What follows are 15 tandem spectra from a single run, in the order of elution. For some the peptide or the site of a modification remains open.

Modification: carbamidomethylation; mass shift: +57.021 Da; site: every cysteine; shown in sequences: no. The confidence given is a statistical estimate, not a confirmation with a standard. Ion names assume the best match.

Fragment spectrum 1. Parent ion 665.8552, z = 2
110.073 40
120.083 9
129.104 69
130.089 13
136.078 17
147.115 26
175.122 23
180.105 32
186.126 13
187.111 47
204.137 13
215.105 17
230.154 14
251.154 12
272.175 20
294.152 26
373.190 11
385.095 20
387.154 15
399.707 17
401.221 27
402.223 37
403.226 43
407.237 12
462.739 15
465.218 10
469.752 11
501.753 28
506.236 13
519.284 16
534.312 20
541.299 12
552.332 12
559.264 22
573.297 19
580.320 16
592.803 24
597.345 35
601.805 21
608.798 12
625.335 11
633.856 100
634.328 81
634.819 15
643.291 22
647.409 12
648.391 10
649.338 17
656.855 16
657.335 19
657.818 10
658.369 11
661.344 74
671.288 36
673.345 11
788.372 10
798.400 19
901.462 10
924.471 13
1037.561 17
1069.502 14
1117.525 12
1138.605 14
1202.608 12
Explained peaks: Imm-H (110.07), Imm-F (120.08), y1-H2O+ (129.10), y1-NH3+ (130.09), y1+ (147.12), b2+ (186.13), y2-CH4SO+ (230.15), b5++ (272.18), y2+ (294.15), y3+ (407.24), b8++ (462.74), b9++ (519.28), y9-CH4SO++ (541.30), y9++ (573.30), b10++ (592.80), y10++ (601.81), prec-CH4SO++ (633.86), prec-H2O++ (656.86), prec-NH3++ (657.34), b6+ (658.37), y5+ (673.35), y6+ (788.37), y7+ (901.46), b8+ (924.47), b9+ (1037.56), y10-CH4SO+ (1138.61), y10+ (1202.61)
Assignment: KGPFIDEHLM[+15.9949]K
Confidence: 99%
Chemical formula: C60H95N15O17S; Precursor mass error: +15.6 ppm; Matched intensity: 41%; Bonds covered: 8 of 10; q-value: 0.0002; Taxon: Carnobacterium divergens; Order taken from the database: P3-F4, E7-H8

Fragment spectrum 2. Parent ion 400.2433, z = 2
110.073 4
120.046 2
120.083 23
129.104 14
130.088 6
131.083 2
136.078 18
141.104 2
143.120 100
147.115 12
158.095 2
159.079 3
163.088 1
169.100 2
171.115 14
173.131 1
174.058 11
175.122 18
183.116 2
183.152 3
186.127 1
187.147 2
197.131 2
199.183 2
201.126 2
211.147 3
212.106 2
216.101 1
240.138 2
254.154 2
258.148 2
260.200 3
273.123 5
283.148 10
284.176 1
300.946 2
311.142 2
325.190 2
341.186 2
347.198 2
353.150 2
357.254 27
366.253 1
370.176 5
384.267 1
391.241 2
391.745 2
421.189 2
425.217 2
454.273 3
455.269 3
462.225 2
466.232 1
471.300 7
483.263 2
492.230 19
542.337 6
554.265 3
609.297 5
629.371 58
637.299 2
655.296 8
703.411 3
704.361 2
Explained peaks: y1-H2O+ (129.10), y1-NH3+ (130.09), internal SA-CO (131.08), a2+ (143.12), y1+ (147.12), internal SA (159.08), b2+ (171.12), internal IS-CO (173.13), internal IS-H2O (183.12), internal PL-CO (183.15), internal IS (201.13), internal PL (211.15), internal NP (212.11), b3-H2O+ (240.14), b3+ (258.15), y2+ (260.20), internal SAN (273.12), internal NPL (325.19), y3+ (357.25), internal SANP (370.18), prec-H2O++ (391.24), b5-H2O+ (425.22), y4-NH3+ (454.27), y4+ (471.30), y5+ (542.34), y6+ (629.37)
Assignment: GISANPLK
Confidence: 99%
Chemical formula: C35H62N10O11; Precursor mass error: +15.1 ppm; Matched intensity: 63%; Bonds covered: 6 of 7; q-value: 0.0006; Order taken from the database: G1-I2

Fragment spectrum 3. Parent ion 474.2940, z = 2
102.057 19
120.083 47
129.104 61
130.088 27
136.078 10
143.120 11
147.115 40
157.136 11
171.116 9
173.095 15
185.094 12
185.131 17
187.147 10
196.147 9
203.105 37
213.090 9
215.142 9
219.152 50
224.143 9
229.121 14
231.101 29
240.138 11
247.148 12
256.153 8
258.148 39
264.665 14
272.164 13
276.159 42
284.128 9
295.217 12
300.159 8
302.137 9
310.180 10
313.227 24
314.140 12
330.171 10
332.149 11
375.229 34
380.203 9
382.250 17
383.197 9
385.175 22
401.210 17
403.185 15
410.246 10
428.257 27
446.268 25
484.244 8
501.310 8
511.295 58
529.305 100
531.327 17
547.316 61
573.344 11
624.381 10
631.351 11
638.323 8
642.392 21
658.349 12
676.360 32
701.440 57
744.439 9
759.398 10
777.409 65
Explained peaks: Imm-F (120.08), y1-NH3+ (130.09), y1+ (147.12), a2+ (219.15), b2+ (247.15), y3-NH3+ (401.21), y4+ (531.33), y6+ (701.44)
Assignment: FVGIIDRK
Confidence: 80%

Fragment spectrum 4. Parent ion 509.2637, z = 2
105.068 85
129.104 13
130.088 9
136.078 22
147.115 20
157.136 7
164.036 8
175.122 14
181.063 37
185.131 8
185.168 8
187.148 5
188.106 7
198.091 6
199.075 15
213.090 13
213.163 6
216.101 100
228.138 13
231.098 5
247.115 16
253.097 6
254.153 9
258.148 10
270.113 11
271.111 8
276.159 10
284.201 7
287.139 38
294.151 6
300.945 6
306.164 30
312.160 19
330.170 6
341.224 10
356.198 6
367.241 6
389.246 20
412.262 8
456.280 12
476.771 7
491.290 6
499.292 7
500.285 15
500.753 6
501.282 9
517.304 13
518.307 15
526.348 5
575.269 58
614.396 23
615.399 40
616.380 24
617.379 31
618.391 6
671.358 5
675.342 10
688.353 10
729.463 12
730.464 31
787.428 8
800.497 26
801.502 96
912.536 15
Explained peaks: y1+ (175.12), b2-H2O+ (213.09), b2+ (231.10), y2+ (306.16), b3-H2O+ (312.16), b3+ (330.17), prec-NH3++ (500.75), y5+ (575.27), y6+ (688.35), y7+ (787.43)
Assignment: ETVLPGDMR
Confidence: 90%
Chemical formula: C42H72N12O15S; Precursor mass error: +16.5 ppm; Matched intensity: 15%; Bonds covered: 5 of 8; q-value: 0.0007; Taxon: Carnobacterium divergens; Order taken from the database: E1-T2, P5-D7

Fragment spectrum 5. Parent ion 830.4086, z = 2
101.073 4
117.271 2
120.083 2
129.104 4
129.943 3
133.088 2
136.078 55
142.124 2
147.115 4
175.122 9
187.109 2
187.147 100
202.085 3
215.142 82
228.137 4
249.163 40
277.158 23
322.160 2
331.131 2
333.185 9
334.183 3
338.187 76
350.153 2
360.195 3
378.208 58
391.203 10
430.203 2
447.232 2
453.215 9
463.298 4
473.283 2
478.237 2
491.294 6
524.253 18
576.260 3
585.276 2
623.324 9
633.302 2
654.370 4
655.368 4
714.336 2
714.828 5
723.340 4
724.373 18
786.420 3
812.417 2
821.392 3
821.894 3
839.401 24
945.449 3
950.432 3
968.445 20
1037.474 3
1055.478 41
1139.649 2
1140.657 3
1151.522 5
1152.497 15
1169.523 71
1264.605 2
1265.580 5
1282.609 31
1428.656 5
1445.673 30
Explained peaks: Imm-Y (136.08), y1+ (175.12), a2+ (187.15), internal NS (202.09), b2+ (215.14), internal LN (228.14), internal IY-CO (249.16), internal IY (277.16), internal NSE (331.13), y2+ (338.19), b3-H2O+ (360.20), b3+ (378.21), internal YLN (391.20), y3+ (453.22), a4+ (463.30), b4-H2O+ (473.28), internal YLNS (478.24), b4+ (491.29), y4+ (524.25), y10-H2O++ (576.26), y5+ (623.32), y12-H2O++ (714.34), y12-NH3++ (714.83), y12++ (723.34), y6+ (724.37), prec-NH3++ (821.89), y7+ (839.40), y8-H2O+ (950.43), y8+ (968.45), y9+ (1055.48), y10-H2O+ (1151.52), y10-NH3+ (1152.50), y10+ (1169.52), y11-H2O+ (1264.61), y11-NH3+ (1265.58), y11+ (1282.61), y12-NH3+ (1428.66), y12+ (1445.67)
Assignment: TIYLNSEDTVADYR
Confidence: 99%
Chemical formula: C72H110N18O27; Precursor mass error: +14.4 ppm; Matched intensity: 92%; Bonds covered: 12 of 13; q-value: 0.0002; Taxon: Carnobacterium divergens; Order taken from the database: T1-I2

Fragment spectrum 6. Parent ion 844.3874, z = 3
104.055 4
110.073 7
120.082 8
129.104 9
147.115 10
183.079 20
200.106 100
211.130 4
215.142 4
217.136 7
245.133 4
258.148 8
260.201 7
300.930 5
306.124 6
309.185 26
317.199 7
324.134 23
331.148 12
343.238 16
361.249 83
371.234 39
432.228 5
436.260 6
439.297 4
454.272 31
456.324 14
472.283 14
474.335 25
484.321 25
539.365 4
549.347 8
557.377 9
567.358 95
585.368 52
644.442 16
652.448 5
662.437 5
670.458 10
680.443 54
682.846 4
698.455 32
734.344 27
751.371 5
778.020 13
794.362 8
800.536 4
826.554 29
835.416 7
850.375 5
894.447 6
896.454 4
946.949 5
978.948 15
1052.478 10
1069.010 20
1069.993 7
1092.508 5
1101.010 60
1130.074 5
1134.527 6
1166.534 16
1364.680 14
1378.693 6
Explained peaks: Imm-M (104.06), Imm-F (120.08), b2-NH3+ (183.08), b2+ (200.11), internal GSI (258.15), y3+ (317.20), b3+ (331.15), y4+ (432.23), y20+++ (734.34), y21+++ (778.02), y15++ (850.38), y18-CH4SO++ (946.95), y18++ (978.95), y19++ (1052.48), y20-CH4SO++ (1069.01), y20-NH3++ (1092.51), y20++ (1101.01), y21-CH4SO++ (1134.53), y21++ (1166.53)
Assignment: AQMPFGSIEQAAGEKEYM[+15.9949]DDAAR
Confidence: 90%
Chemical formula: C106H163N29O39S2; Precursor mass error: +11.8 ppm; Matched intensity: 31%; Bonds covered: 7 of 22; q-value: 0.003; Order taken from the database: A1-Q2, G6-I8, E9-D19, A21-R23

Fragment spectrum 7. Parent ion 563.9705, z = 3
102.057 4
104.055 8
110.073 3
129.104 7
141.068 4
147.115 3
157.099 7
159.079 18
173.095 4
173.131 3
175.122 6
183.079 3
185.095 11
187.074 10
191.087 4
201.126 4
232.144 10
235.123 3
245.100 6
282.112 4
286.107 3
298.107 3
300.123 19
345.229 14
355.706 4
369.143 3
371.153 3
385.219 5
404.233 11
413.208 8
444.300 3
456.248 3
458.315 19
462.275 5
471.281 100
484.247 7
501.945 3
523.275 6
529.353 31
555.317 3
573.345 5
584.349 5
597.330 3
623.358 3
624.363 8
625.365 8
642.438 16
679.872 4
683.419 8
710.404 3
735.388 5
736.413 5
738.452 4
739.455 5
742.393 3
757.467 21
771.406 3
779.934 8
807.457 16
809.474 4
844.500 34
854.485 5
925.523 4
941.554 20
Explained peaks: Imm-E (102.06), Imm-M (104.06), y1+ (147.12), a2+ (191.09), y12++ (679.87), y13++ (736.41), y14-NH3++ (771.41), y14++ (779.93)
Assignment: MSLNDEEKVDLVGLK
Confidence: 90%
Chemical formula: C72H124N18O26S; Precursor mass error: +14.3 ppm; Matched intensity: 7%; Bonds covered: 4 of 14; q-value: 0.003; Order taken from the database: N4-L14

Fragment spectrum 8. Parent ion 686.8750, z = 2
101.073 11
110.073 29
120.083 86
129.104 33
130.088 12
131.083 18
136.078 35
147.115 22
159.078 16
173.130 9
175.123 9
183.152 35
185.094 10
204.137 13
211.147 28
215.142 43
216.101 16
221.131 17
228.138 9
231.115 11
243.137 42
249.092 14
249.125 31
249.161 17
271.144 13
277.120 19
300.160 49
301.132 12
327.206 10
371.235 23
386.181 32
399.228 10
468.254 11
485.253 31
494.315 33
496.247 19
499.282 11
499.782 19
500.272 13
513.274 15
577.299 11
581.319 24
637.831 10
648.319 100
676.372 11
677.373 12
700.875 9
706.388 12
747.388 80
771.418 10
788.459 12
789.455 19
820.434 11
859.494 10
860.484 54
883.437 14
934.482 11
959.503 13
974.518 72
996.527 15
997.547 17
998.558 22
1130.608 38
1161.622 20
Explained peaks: Imm-H (110.07), Imm-F (120.08), y1-NH3+ (130.09), y1+ (147.12), b2+ (249.09), y4+ (494.32)
Assignment: M[+15.9949]TFEQILPHLK
Confidence: 40%

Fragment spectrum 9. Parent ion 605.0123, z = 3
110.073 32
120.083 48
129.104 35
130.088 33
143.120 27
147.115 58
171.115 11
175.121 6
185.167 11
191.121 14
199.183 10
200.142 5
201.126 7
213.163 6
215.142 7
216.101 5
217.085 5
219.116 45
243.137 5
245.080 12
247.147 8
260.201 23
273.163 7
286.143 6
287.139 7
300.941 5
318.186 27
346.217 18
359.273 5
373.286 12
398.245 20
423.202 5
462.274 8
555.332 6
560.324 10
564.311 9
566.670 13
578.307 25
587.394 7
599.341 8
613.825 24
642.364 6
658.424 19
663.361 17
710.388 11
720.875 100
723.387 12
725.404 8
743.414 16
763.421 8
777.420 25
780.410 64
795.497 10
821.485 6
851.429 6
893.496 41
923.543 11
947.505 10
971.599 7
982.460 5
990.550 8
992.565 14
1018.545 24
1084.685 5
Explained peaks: Imm-H (110.07), Imm-F (120.08), y1-H2O+ (129.10), y1-NH3+ (130.09), internal AV-CO (143.12), y1+ (147.12), internal AV (171.12), internal VL-CO (185.17), internal VL (213.16), y2+ (260.20), internal AVD (286.14), y3+ (373.29), y7++ (398.25), internal HAVD (423.20), y9++ (462.27), b5+ (555.33), y16+++ (566.67), b11++ (578.31), prec-NH3+++ (599.34), b12++ (613.83), b6+ (642.36), y6+ (658.42), b13++ (663.36), b14++ (720.88), b7-H2O+ (725.40), b7+ (743.41), b15++ (777.42), y9+ (923.54), b9+ (947.51), a10+ (990.55), b10+ (1018.55)
Assignment: DRVLASTFGAHAVDLLK
Confidence: 99%
Chemical formula: C81H133N23O24; Precursor mass error: +14.2 ppm; Matched intensity: 61%; Bonds covered: 13 of 16; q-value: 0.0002; Taxon: Carnobacterium divergens; Order taken from the database: R2-A5
Likely co-fragmented peptide: FAVLGYSNALR (2+, m/z 605.84): y1+ (175.12), b2+ (219.12), b3+ (318.19), y5+ (560.32), y6+ (723.39), y7+ (780.41), y8+ (893.50), y9+ (992.57)

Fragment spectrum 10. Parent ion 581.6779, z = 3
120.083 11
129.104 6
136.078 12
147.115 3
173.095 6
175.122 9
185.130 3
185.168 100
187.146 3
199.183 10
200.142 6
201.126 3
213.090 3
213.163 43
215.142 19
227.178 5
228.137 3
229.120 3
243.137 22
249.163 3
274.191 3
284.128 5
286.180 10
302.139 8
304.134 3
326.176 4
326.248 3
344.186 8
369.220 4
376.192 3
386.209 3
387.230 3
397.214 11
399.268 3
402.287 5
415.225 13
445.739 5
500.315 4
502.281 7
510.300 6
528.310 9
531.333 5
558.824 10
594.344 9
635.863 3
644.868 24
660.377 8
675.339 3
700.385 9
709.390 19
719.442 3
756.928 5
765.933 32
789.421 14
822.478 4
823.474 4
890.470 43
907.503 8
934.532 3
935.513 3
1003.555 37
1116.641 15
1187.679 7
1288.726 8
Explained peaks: internal TA (173.10), y1+ (175.12), internal AL (185.13), a2+ (185.17), internal LT-CO (187.15), internal II-CO (199.18), b2+ (213.16), internal LT (215.14), internal II (227.18), internal IE (243.14), y2+ (274.19), internal ETA-H2O (284.13), internal TAL (286.18), internal ETA (302.14), internal IET-H2O (326.18), b3+ (326.25), internal IET (344.19), y6-H2O++ (386.21), internal TALL (399.27), y3+ (402.29), internal IETA (415.23), y7++ (445.74), y8++ (502.28), y4+ (531.33), y9++ (558.82), y10++ (594.34), y11-H2O++ (635.86), y11++ (644.87), y5+ (660.38), y12-H2O++ (700.39), y12++ (709.39), y13-H2O++ (756.93), y13++ (765.93), y6+ (789.42), y14++ (822.48), y7+ (890.47), y8+ (1003.56), y9+ (1116.64), y10+ (1187.68), y11+ (1288.73)
Assignment: VIIETALLTEEEKVR
Confidence: 99%
Chemical formula: C77H135N19O26; Precursor mass error: +16.8 ppm; Matched intensity: 82%; Bonds covered: 14 of 14; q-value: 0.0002; Taxon: Carnobacterium divergens; Order taken from the database: none

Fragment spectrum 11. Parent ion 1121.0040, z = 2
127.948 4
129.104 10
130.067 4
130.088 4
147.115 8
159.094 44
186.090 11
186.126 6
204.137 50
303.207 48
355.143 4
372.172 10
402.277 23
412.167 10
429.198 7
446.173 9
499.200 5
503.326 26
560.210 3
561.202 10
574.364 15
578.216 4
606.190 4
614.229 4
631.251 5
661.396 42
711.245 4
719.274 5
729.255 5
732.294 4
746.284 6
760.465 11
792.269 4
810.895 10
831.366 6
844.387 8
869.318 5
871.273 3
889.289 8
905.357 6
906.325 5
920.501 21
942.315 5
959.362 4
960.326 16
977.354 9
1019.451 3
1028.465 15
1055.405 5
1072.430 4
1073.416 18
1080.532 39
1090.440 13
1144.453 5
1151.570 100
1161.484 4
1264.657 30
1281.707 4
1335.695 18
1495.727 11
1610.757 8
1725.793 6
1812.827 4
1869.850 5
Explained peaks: y1-H2O+ (129.10), y1-NH3+ (130.09), y1+ (147.12), Imm-W (159.09), b2+ (186.09), y2-H2O+ (186.13), y2+ (204.14), y3+ (303.21), b3-NH3+ (355.14), b3+ (372.17), y4+ (402.28), b4-NH3+ (412.17), b4+ (429.20), internal WGSD (446.17), b5-NH3+ (499.20), y5+ (503.33), y6+ (574.36), b6-NH3+ (614.23), b6+ (631.25), y7+ (661.40), b7-NH3+ (729.26), b7+ (746.28), y8+ (760.47), b8-NH3+ (889.29), b8+ (906.33), y9+ (920.50), b9-NH3+ (960.33), b9+ (977.35), y19-H2O++ (1019.45), y19++ (1028.47), b10-H2O+ (1072.43), b10-NH3+ (1073.42), y10+ (1080.53), b10+ (1090.44), b11-NH3+ (1144.45), y11+ (1151.57), b11+ (1161.48), y12+ (1264.66), y13+ (1335.70), y14+ (1495.73), y15+ (1610.76), y16+ (1725.79), y17+ (1812.83), y18+ (1869.85)
Assignment: ANWGSDDCAIACCVSATVVGK
Confidence: 98%
Chemical formula: C91H145N27O33S3; Precursor mass error: +12.2 ppm; Matched intensity: 87%; Bonds covered: 19 of 20; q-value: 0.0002; Order taken from the database: A1-N2

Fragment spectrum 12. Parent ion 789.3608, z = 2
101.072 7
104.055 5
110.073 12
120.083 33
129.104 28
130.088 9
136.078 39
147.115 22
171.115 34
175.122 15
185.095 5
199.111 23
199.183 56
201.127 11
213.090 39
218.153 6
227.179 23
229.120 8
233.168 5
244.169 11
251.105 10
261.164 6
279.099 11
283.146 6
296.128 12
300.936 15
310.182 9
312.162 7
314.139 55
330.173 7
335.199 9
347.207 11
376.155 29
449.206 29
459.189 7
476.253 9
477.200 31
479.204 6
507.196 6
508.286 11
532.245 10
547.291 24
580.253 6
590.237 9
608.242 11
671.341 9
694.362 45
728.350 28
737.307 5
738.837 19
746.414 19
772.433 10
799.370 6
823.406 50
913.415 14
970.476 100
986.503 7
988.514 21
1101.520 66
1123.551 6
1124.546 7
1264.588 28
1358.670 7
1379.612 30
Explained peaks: Imm-M (104.06), Imm-F (120.08), Imm-Y (136.08), a2+ (171.12), y1+ (175.12), internal PD-CO (185.10), b2+ (199.11), internal PD (213.09), internal DY-CO (251.11), internal DY (279.10), b3-H2O+ (296.13), b3+ (314.14), y3+ (347.21), internal PDY (376.16), a4+ (449.21), y4+ (476.25), b4+ (477.20), internal PDYM (507.20), y5+ (547.29), a5+ (580.25), b5-H2O+ (590.24), b5+ (608.24), y6+ (694.36), b6-H2O+ (737.31), y12++ (738.84), y7+ (823.41), y8+ (970.48), y9+ (1101.52), y10+ (1264.59), y11+ (1379.61)
Assignment: TPDYMFEFAETAR
Confidence: 99%
Chemical formula: C71H100N16O23S; Precursor mass error: +12.8 ppm; Matched intensity: 65%; Bonds covered: 11 of 12; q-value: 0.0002; Taxon: Carnobacterium divergens; Order taken from the database: T11-A12

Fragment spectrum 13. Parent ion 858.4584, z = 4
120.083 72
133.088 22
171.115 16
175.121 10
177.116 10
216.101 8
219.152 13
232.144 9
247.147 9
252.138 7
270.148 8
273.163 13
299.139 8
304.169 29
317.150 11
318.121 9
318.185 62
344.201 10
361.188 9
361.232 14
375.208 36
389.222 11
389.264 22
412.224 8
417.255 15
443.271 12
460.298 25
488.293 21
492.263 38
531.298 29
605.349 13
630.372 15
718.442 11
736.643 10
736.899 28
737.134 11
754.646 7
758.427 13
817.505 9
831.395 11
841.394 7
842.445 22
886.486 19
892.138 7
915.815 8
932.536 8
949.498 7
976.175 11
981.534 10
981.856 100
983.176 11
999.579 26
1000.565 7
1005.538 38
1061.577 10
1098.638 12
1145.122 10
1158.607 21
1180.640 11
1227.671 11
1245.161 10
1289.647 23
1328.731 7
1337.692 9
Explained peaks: Imm-F (120.08), b2+ (171.12), y1+ (175.12), internal APT-H2O (252.14), internal APT (270.15), internal GFV (304.17), b3+ (318.19), internal GFVA (375.21), a4+ (389.26), b4+ (417.26), a5+ (460.30), b5+ (488.29), y4+ (492.26), y9++ (531.30), y5+ (605.35), y6+ (718.44), y7+ (817.51), y24+++ (892.14), y25+++ (915.82), y8+ (932.54), y26+++ (949.50), y27+++ (981.86), y9+ (1061.58), y20++ (1145.12), y21++ (1180.64), y22++ (1245.16), y24++ (1337.69)
Assignment: LGFVAPTAGQEASQLASHYAIEKEDVLLPGYR
Confidence: 90%
Chemical formula: C155H240N40O48; Precursor mass error: +13.9 ppm; Matched intensity: 55%; Bonds covered: 17 of 31; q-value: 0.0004; Taxon: Carnobacterium divergens; Order taken from the database: L1-G2, G9-Q10, S13-K23, P29-Y31

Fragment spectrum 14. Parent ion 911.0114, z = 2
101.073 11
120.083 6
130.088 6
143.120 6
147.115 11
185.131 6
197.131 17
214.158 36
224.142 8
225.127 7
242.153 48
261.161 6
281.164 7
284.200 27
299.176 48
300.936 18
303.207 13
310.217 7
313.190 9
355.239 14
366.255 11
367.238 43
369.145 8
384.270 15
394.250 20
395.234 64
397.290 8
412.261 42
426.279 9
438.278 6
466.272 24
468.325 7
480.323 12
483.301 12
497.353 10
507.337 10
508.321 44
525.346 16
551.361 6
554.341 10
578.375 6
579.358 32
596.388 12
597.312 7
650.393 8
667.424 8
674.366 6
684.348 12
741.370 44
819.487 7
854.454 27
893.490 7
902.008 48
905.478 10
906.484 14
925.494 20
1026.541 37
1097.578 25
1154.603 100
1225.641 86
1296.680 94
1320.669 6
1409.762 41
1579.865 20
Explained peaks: a1+ (101.07), y1-NH3+ (130.09), y1+ (147.12), internal LA (185.13), a2+ (214.16), b2-H2O+ (224.14), b2-NH3+ (225.13), b2+ (242.15), b3-H2O+ (281.16), internal LGL (284.20), b3+ (299.18), y3+ (303.21), internal LAAG (313.19), internal GLLA (355.24), b4-H2O+ (394.25), b4-NH3+ (395.23), b4+ (412.26), y4+ (466.27), a5+ (497.35), b5-H2O+ (507.34), b5-NH3+ (508.32), b5+ (525.35), b6-H2O+ (578.38), b6-NH3+ (579.36), b6+ (596.39), y5+ (597.31), b7-NH3+ (650.39), b7+ (667.42), y6+ (684.35), y7+ (741.37), y8+ (854.45), prec-H2O++ (902.01), y9+ (925.49), y10+ (1026.54), y11+ (1097.58), y12+ (1154.60), y13+ (1225.64), y14+ (1296.68), y15+ (1409.76), y17+ (1579.87)
Assignment: QLGLLAAGATAIGSMYGVK
Confidence: 99%
Chemical formula: C81H137N21O24S; Precursor mass error: +11.9 ppm; Matched intensity: 81%; Bonds covered: 16 of 18; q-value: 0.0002; Order taken from the database: Q1-L2, G17-V18

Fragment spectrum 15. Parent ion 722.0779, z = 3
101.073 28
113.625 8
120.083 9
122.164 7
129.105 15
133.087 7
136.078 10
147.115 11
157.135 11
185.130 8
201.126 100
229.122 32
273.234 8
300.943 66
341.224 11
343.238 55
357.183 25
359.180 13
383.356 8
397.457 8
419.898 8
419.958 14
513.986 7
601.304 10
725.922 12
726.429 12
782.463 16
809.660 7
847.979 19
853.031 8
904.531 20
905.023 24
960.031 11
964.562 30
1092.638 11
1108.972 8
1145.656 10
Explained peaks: Imm-Q (101.07), Imm-F (120.08), y1-H2O+ (129.11), Imm-Y (136.08), y1+ (147.12), a2+ (201.13), b2+ (229.12), internal INL (341.22), y3+ (343.24), b3+ (357.18), internal MIN (359.18), b5+ (601.30), y12++ (725.92), y12++ M+1 (726.43), y13++ (782.46), y14++ (847.98), y15++ (904.53), b16++ (960.03), y8+ (964.56)
Assignment: DLQLMINLMKPTYFIPVK
Confidence: 99%
Chemical formula: C102H166N22O25S2; Precursor mass error: +13.1 ppm; Matched intensity: 66%; Bonds covered: 9 of 17; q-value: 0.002; Taxon: Carnobacterium divergens; Order taken from the database: D1-L2, N7-K10, P11-I15

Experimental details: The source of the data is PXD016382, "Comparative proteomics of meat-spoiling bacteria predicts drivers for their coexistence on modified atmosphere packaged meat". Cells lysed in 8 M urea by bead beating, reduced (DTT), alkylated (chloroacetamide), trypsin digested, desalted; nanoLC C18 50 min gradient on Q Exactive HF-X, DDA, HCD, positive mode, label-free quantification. Experimental condition: material: bacterial cells; medium: meat simulation medium; time: exponential growth phase. The protease here was trypsin. Fragmentation was carried out by HCD, with Q Exactive HF-X as the instrument.